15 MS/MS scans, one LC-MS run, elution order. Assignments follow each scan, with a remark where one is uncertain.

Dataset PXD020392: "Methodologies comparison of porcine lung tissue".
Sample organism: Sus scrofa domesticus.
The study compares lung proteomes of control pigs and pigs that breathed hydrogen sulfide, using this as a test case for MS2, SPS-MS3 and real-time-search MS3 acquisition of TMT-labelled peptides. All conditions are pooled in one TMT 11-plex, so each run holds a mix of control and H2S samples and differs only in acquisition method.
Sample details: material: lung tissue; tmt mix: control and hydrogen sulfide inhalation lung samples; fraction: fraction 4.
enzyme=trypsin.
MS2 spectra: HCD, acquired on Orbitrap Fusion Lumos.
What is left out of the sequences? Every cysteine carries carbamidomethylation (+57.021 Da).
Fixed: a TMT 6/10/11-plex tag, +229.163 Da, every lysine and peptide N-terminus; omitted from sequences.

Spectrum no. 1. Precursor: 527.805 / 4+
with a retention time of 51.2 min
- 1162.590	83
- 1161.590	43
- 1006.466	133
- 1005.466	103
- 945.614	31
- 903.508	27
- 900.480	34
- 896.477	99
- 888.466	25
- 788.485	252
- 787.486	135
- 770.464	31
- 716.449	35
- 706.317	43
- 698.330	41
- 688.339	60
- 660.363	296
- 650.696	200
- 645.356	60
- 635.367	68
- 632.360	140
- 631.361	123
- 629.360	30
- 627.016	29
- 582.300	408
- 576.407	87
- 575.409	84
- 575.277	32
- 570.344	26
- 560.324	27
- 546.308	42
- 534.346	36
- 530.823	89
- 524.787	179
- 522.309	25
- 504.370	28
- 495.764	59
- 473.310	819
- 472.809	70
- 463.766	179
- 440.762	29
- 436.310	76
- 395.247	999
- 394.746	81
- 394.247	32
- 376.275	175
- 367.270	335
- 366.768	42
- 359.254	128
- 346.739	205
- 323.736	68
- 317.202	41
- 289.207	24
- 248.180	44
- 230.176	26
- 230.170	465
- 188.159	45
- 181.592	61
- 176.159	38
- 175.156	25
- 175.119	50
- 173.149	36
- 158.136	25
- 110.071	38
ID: SKN(+0.98)GSDDPDKK (confidence 99%)
Molecular formula: C79[13C]16H158N18[15N]4O30; Matched intensity: 54%; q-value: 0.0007
Ion assignments:
y1 376.275
y2++ 367.270
y4 945.614
y4++ 473.310
y5++ 530.823
y8++ 660.363
b1 317.202
b3++ 395.247
b6++ 524.787
b7++ 582.300
b9++ 688.339
y5-NH3++ 522.309
a1 289.207
int. PDK 570.344
cleaved tag 230.170

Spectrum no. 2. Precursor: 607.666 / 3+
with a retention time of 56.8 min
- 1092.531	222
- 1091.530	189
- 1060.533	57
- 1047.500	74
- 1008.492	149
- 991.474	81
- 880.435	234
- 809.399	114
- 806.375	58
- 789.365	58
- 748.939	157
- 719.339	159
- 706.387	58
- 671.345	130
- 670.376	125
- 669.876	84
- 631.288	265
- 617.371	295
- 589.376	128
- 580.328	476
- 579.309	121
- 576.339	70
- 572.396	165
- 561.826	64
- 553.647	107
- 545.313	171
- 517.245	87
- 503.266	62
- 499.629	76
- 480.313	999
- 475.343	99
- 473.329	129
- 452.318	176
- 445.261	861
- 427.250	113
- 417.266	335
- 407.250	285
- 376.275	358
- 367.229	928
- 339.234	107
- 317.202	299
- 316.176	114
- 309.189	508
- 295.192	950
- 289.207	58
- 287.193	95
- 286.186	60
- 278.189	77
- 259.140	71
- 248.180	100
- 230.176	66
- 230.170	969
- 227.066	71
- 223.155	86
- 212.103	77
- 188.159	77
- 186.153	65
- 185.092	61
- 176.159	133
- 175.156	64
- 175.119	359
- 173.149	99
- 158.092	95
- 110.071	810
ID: HIHIT(-18.01)QATETTTTR (confidence 90%)
Molecular formula: C75[13C]4H130N23[15N]O25; Matched intensity: 51%; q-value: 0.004
Ion assignments:
y1 175.119
y5 579.309
y7 809.399
y8 880.435
y9 1008.492
y10 1091.530
y12++ 671.345
b1 367.229
b2 480.313
b3 617.371
b3++ 309.189
b5++ 407.250
y1-NH3 158.092
y2-NH3 259.140
y9-NH3 991.474
a1 339.234
a2 452.318
a3 589.376
int. T(-18.01)Q 212.103
immonium H 110.071
cleaved tag 230.170
y10 isotope 1092.531

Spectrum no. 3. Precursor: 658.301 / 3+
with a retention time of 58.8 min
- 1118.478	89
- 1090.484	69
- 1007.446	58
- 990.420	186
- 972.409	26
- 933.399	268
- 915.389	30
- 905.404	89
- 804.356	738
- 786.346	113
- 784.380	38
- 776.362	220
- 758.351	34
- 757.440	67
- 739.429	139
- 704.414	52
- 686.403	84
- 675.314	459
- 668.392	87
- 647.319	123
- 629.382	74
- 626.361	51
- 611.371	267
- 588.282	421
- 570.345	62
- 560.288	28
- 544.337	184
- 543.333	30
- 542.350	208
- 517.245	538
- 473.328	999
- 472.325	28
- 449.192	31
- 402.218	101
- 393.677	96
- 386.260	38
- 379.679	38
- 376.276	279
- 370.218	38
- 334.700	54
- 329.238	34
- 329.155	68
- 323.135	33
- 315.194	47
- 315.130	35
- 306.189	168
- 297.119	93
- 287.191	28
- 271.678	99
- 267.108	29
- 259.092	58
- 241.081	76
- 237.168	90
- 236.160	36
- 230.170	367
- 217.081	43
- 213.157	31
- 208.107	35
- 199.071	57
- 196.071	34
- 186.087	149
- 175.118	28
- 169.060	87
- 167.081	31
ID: GDDASEEGQAGSS(+79.97)PK (confidence 98%)
Molecular formula: C71[13C]8H128N19[15N]2O35P; Matched intensity: 77%
Ion assignments:
y1 376.276
y2 473.328
y2++ 237.168
y5 784.380
y13++ 786.346
b1 287.191
b2 402.218
b3 517.245
b4 588.282
b5 675.314
b6 804.356
b7 933.399
b8 990.420
b9 1118.478
y3-H3PO4 542.350
y3-H3PO4++ 271.678
y4-H3PO4 629.382
y4-H3PO4++ 315.194
y5-H3PO4 686.403
y6-H3PO4 757.440
b7-H2O 915.389
b8-H2O 972.409
a4 560.288
a5 647.319
a6 776.362
a7 905.404
a9 1090.484
int. GQ 186.087
int. SE-H2O 199.071
int. SE 217.081
int. EE-H2O 241.081
int. EE 259.092
int. EGQ-H2O 297.119
int. EGQ 315.130
cleaved tag 230.170

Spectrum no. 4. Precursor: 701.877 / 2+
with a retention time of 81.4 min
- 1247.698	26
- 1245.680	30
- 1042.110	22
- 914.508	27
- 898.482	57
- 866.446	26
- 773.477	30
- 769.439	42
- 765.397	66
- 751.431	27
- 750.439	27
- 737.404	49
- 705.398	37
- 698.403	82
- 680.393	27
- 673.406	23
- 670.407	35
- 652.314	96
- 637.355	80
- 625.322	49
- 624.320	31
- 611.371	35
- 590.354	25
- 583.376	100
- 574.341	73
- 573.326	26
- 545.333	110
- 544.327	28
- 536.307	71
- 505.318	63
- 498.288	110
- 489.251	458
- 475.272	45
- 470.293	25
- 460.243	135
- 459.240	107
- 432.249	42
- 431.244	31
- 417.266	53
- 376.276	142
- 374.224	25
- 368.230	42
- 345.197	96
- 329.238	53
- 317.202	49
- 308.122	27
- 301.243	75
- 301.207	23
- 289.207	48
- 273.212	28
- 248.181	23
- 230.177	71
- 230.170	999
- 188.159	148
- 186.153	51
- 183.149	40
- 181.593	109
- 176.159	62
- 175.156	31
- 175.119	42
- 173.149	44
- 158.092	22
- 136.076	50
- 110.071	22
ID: SGDYLTCK isolated at M+1 (confidence 99%)
Molecular formula: C55[13C]8H102N12[15N]2O19S; Matched intensity: 48%; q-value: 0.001
Ion assignments:
y1 376.276
y2 536.307
y3 637.355
y4 750.439
b1 317.202
b2 374.224
b3 489.251
b4 652.314
b5 765.397
b6 866.446
a1 289.207
a4 624.320
a5 737.404
immonium Y 136.076
cleaved tag 230.170
a4 isotope 625.322

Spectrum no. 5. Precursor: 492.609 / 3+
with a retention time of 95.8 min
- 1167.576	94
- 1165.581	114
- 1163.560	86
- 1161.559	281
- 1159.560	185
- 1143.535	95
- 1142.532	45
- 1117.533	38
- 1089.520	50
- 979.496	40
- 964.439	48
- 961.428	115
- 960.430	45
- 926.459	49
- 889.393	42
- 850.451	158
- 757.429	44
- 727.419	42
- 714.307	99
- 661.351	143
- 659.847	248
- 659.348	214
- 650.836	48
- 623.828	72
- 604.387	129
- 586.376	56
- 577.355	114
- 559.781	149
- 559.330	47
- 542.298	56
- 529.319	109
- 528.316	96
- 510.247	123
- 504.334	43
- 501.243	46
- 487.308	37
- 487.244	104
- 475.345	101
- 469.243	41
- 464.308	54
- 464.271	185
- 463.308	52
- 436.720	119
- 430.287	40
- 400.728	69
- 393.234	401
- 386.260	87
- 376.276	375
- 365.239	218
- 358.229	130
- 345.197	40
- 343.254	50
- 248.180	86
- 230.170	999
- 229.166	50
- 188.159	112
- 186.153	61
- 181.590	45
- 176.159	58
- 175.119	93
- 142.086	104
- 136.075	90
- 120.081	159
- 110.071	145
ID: YALTGDEVK + a sodium ion in place of a proton (+21.982 Da) (site open) (confidence 90%)
Ion assignments:
y1 376.276
y2 475.345
y3 604.387
y8++ 542.298
b1 393.234
b2 464.271
b3 577.355
y3-H2O 586.376
a1 365.239
immonium Y 136.075
cleaved tag 230.170

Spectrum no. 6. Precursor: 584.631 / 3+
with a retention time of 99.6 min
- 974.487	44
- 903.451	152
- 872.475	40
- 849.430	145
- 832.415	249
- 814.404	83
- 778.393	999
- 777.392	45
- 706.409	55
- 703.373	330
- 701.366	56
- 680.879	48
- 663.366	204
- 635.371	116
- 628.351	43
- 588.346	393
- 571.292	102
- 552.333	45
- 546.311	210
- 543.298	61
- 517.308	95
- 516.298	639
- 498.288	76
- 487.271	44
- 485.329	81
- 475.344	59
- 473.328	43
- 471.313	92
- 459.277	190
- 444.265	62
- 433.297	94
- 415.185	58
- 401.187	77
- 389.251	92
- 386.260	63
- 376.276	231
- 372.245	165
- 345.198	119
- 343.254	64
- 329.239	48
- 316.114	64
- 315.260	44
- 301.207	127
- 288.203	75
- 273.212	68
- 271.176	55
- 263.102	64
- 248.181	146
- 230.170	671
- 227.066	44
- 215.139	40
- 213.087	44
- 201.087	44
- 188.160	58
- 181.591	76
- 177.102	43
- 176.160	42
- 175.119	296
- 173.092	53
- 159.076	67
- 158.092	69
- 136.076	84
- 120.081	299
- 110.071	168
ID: AASGFN(+0.98)AAEDAQTLR (confidence 99%)
Molecular formula: C71[13C]4H119N20[15N]O27; Matched intensity: 70%; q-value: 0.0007
Ion assignments:
y1 175.119
y2 288.203
y3 389.251
y4 517.308
y5 588.346
y6 703.373
y7 832.415
y8 903.451
y9 974.487
b1 301.207
b2 372.245
b3 459.277
b4 516.298
b5 663.366
b6 778.393
b7 849.430
y1-NH3 158.092
y2-NH3 271.176
y7-H2O 814.404
b4-H2O 498.288
a1 273.212
a5 635.371
int. AS 159.076
int. AE-CO 173.092
int. AE 201.087
int. TL 215.139
int. FN(+0.98) 263.102
int. AED 316.114
immonium F 120.081
cleaved tag 230.170

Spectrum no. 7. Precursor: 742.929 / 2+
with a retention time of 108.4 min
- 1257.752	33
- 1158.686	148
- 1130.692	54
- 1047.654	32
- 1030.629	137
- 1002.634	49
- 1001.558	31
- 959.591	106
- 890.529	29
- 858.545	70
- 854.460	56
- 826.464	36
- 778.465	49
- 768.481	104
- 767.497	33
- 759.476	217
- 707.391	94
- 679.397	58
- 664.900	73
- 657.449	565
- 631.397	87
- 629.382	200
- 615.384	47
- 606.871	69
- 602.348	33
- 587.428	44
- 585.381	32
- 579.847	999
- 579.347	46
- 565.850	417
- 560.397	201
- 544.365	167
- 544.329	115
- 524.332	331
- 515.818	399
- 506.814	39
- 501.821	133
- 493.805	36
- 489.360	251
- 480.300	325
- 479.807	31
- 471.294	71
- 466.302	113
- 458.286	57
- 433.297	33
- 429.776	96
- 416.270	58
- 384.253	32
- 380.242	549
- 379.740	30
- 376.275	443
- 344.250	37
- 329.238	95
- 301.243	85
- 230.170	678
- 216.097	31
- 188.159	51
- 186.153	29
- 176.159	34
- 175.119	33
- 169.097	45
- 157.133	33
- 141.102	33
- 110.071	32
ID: VSQYFSPAK (confidence 90%)
Molecular formula: C64[13C]8H111N13[15N]2O18; Matched intensity: 23%; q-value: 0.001; Specificity: one end was not made by the enzyme
Ion assignments:
y1 376.275
y3 544.365
y4 631.397
y5 778.465
b1 329.238
b2 416.270
b3 544.329
b4 707.391
b5 854.460
a1 301.243
a4 679.397
a5 826.464
cleaved tag 230.170

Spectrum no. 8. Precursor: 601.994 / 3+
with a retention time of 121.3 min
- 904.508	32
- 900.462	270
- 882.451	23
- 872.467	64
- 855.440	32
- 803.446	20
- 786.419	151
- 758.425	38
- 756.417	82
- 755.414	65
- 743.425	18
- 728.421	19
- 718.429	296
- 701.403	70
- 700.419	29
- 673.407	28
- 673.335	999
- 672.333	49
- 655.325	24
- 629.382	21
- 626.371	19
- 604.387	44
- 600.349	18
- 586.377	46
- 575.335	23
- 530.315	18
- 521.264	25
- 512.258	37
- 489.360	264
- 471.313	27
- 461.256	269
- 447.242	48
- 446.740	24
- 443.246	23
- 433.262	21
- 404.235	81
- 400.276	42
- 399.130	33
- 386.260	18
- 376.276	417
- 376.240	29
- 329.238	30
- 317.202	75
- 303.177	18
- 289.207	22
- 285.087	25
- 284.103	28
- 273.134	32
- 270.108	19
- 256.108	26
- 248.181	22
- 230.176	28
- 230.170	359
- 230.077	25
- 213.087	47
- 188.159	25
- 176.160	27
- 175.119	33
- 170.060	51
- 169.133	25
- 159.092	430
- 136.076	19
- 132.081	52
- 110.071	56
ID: SSGPDLNWNN(+0.98)LK (confidence 95%); alternatively SSGPDLNWN(+0.98)NLK (confidence 5%)
Localization is not certain.
Molecular formula: C74[13C]8H128N18[15N]2O25; Matched intensity: 78%; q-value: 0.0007
Ion assignments, taking the likeliest candidate:
y1 376.276
y2 489.360
y3 604.387
y4 718.429
y5 904.508
b1 317.202
b2 404.235
b3 461.256
b5 673.335
b6 786.419
b7 900.462
y3-H2O 586.377
y4-H2O 700.419
y4-NH3 701.403
b3-H2O 443.246
b5-H2O 655.325
b7-H2O 882.451
a1 289.207
a2 376.240
a3 433.262
a6 758.425
a7 872.467
int. PD 213.087
int. NN(+0.98) 230.077
int. GPD 270.108
immonium W 159.092
cleaved tag 230.170

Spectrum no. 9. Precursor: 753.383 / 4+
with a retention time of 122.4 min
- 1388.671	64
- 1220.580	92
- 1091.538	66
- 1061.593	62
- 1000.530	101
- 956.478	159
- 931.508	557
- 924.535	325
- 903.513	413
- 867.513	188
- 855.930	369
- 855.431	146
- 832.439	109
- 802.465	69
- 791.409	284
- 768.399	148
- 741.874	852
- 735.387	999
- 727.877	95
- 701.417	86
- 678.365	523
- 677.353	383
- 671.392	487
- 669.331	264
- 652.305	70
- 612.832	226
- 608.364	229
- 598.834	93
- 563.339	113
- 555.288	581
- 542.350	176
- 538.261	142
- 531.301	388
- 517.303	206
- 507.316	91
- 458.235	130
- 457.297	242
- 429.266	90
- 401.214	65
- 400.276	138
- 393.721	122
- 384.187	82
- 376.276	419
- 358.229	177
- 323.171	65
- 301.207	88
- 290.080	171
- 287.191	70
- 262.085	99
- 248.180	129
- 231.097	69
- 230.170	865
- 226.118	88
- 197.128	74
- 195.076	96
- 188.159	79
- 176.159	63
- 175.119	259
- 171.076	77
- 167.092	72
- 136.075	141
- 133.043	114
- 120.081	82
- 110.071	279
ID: AAGLEPVGHYEEVELTETSVNPGPER isolated at M+1 (confidence 98%)
Molecular formula: C128[13C]4H206N33[15N]O46; Matched intensity: 54%; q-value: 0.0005
Ion assignments:
y1 175.119
y3 401.214
y4 458.235
y5 555.288
y6 669.331
y7 768.399
y8 855.431
y9 956.478
b1 301.207
b3 429.266
b4 542.350
b5 671.392
b7 867.513
b8 924.535
b9 1061.593
b9++ 531.301
b10++ 612.832
b11++ 677.353
b12++ 741.874
b13++ 791.409
b14++ 855.930
y3-NH3 384.187
y5-NH3 538.261
y6-NH3 652.305
int. PV 197.128
int. TE 231.097
immonium H 110.071
immonium Y 136.075
cleaved tag 230.170

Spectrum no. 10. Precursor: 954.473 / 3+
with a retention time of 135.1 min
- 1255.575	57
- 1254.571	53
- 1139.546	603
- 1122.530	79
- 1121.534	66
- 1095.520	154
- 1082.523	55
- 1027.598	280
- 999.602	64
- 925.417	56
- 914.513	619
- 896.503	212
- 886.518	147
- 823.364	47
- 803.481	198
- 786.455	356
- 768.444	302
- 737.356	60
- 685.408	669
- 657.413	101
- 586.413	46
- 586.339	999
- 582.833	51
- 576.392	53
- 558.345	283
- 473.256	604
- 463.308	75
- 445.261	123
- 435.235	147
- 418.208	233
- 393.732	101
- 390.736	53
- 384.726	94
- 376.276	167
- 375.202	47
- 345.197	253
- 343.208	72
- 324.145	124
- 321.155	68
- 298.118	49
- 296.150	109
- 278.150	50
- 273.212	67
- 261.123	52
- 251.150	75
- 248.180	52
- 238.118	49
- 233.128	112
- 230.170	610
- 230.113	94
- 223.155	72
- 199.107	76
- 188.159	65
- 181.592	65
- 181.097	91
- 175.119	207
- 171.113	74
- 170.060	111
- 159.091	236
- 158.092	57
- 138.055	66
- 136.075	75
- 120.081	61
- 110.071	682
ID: DQLVTQLHWQEN(+0.98)GPTFSNTPYR (confidence 90%)
Molecular formula: C125[13C]4H190N33[15N]O40; Matched intensity: 84%
Ion assignments:
y1 175.119
y3 435.235
y6 737.356
y9 1082.523
y10 1139.546
y11 1254.571
b1 345.197
b2 473.256
b3 586.339
b4 685.408
b5 786.455
b6 914.513
b7 1027.598
b8++ 582.833
y1-NH3 158.092
y2-NH3 321.155
y3-NH3 418.208
y10-H2O 1121.534
y10-NH3 1122.530
b5-H2O 768.444
b6-H2O 896.503
a2 445.261
a3 558.345
a4 657.413
a6 886.518
a7 999.602
int. PT-CO 171.113
int. PT-H2O 181.097
int. PT 199.107
int. LH-CO 223.155
int. TQ 230.113
int. PY-CO 233.128
int. LH 251.150
int. PY 261.123
int. HW-CO 296.150
int. HW 324.145
immonium H 110.071
immonium F 120.081
immonium Y 136.075
immonium W 159.091
cleaved tag 230.170
y11 isotope 1255.575

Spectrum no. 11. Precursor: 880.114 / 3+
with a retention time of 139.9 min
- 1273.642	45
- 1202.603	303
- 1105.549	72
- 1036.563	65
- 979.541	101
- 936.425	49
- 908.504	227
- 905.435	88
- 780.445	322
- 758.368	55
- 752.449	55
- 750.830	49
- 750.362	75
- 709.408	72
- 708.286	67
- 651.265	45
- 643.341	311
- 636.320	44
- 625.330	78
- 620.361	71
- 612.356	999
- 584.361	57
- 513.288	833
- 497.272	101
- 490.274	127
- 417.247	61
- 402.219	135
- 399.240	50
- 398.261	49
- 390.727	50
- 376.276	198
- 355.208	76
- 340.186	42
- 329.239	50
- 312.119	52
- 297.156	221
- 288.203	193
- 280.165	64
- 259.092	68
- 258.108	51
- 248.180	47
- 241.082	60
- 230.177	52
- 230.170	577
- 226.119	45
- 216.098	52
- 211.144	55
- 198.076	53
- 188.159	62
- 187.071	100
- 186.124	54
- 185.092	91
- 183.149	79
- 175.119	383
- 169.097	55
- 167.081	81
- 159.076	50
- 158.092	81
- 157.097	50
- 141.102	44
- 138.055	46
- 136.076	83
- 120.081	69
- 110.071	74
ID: PADVPAQAGEEAAPSIFDEPLER (confidence 99%)
Molecular formula: C113[13C]4H181N28[15N]O40; Matched intensity: 76%; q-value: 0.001
Ion assignments:
y1 175.119
y3 417.247
y5 643.341
y6 758.368
y7 905.435
y9 1105.549
y10 1202.603
y11 1273.642
b2 398.261
b3 513.288
b4 612.356
b5 709.408
b6 780.445
b7 908.504
b8 979.541
b9 1036.563
y1-NH3 158.092
y3-H2O 399.240
y4-NH3 497.272
y5-H2O 625.330
a4 584.361
a6 752.449
int. PA-CO 141.102
int. PS-CO 157.097
int. AD-CO 159.076
int. PS-H2O 167.081
int. PA 169.097
int. PL-CO 183.149
int. PS 185.092
int. AD 187.071
int. PL 211.144
int. EE-H2O 241.082
int. AGE 258.108
int. EE 259.092
int. PAQ 297.156
int. EPL 340.186
immonium F 120.081
cleaved tag 230.170

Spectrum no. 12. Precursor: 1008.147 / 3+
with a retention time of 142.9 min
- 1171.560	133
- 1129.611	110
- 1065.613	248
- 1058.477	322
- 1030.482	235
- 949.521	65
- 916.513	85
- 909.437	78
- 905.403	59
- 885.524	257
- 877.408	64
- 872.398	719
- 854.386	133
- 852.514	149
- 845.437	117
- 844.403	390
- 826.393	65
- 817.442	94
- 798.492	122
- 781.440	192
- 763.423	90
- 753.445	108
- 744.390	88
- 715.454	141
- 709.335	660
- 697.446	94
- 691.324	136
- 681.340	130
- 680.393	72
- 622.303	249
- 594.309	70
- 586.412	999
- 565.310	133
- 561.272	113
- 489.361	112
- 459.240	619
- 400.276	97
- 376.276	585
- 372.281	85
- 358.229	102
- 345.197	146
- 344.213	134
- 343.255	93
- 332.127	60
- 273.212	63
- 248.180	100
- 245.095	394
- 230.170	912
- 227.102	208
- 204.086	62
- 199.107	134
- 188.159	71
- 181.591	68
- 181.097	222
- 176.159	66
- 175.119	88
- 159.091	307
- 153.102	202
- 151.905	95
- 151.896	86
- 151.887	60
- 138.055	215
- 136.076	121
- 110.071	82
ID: NDYSYWLSTPEPM(+15.99)PM(+15.99)SM(+15.99)EPLK (confidence 35%); alternatively NDYSYWLSTP(+15.99)EPMPM(+15.99)SM(+15.99)EPLK (confidence 5%); alternatively NDYSYWLSTPEP(+15.99)MPM(+15.99)SM(+15.99)EPLK (confidence 5%); alternatively NDYSYWLSTPEPMP(+15.99)M(+15.99)SM(+15.99)EPLK (confidence 5%); alternatively another sequence or form (confidence 50%)
Localization is not certain.
Ion assignments, taking the likeliest candidate:
y1 376.276
y2 489.361
y3 586.412
y4 715.454
y4++ 358.229
y6 949.521
b1 344.213
b2 459.240
b3 622.303
b4 709.335
b5 872.398
b6 1058.477
b7 1171.560
y4-H2O 697.446
y5-CH4SO 798.492
y6-CH4SO 885.524
y8-CH4SO 1129.611
b4-H2O 691.324
b5-H2O 854.386
a3 594.309
a4 681.340
a5 844.403
a6 1030.482
int. TP-H2O 181.097
int. TP 199.107
int. PE 227.102
int. PM(+15.99) 245.095
int. PM(+15.99)S 332.127
immonium Y 136.076
immonium W 159.091
cleaved tag 230.170

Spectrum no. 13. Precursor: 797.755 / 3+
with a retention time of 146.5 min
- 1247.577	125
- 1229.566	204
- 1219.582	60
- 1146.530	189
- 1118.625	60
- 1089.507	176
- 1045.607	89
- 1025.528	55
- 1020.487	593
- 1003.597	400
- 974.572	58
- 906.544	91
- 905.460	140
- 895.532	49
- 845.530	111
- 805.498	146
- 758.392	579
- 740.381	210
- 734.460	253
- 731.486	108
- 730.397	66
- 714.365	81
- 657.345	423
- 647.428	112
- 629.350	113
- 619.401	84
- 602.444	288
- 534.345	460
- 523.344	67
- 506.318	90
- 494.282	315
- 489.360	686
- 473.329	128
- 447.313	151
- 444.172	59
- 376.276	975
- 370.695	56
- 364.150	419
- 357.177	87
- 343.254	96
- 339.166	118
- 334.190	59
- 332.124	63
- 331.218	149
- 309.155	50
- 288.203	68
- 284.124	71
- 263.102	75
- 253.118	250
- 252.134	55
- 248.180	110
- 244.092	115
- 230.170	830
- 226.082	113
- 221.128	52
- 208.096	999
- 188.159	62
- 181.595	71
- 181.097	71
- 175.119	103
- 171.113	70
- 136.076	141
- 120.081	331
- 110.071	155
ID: not identified

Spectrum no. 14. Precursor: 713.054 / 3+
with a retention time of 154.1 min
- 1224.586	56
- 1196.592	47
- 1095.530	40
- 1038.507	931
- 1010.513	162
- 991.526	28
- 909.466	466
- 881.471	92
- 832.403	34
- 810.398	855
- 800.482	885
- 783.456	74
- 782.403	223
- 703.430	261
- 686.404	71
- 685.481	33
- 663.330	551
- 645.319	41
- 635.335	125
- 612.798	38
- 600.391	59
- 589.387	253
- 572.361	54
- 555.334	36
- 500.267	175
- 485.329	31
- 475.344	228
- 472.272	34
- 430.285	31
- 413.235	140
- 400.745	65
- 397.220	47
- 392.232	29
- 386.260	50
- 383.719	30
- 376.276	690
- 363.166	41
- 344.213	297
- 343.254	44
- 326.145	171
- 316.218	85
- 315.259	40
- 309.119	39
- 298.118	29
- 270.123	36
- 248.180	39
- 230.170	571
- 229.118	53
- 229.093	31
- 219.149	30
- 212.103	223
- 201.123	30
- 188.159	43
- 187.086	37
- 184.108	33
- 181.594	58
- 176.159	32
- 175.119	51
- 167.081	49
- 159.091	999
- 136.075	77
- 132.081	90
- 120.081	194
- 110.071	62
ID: NS(-18.01)SYFVEWIPNNVK (confidence 70%); alternatively NSS(-18.01)YFVEWIPNNVK (confidence 20%)
Localization is not certain.
Ion assignments, taking the likeliest candidate:
y1 376.276
y2 475.344
y3 589.387
y4 703.430
y5 800.482
y5++ 400.745
b1 344.213
b2 413.235
b3 500.267
b4 663.330
b5 810.398
b6 909.466
b7 1038.507
b8 1224.586
y3-NH3 572.361
y4-NH3 686.404
y5-NH3 783.456
y5-NH3++ 392.232
b4-H2O 645.319
a1 316.218
a3 472.272
a4 635.335
a5 782.403
a6 881.471
a7 1010.513
a8 1196.592
int. PN-CO 184.108
int. VE-CO 201.123
int. PN 212.103
int. NN 229.093
int. VE 229.118
int. PNN 326.145
immonium F 120.081
immonium Y 136.075
immonium W 159.091
cleaved tag 230.170

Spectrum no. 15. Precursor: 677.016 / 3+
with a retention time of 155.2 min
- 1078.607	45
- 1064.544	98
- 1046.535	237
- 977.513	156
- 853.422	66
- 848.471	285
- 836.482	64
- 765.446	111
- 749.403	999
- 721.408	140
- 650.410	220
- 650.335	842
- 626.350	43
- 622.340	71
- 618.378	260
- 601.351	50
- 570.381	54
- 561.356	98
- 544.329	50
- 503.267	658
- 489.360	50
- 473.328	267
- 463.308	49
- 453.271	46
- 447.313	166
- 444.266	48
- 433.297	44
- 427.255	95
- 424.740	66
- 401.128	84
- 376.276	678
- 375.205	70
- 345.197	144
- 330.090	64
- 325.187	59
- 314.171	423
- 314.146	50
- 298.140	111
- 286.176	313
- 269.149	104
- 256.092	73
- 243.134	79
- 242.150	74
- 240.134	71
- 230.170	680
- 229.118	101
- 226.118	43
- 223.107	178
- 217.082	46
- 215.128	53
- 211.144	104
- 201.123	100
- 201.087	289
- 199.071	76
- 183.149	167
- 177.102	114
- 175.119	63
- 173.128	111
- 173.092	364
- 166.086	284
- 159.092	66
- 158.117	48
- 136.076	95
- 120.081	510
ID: SADFVVESIGSEVGSLGF (confidence 90%)
Molecular formula: C88[13C]4H142N19[15N]O31; Matched intensity: 46%; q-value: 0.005; Specificity: one end was not made by the enzyme
Ion assignments:
y1 166.086
y2 223.107
b3 503.267
b4 650.335
b5 749.403
b6 848.471
b7 977.513
b8 1064.544
b8-H2O 1046.535
a4 622.340
a5 721.408
immonium F 120.081
cleaved tag 230.170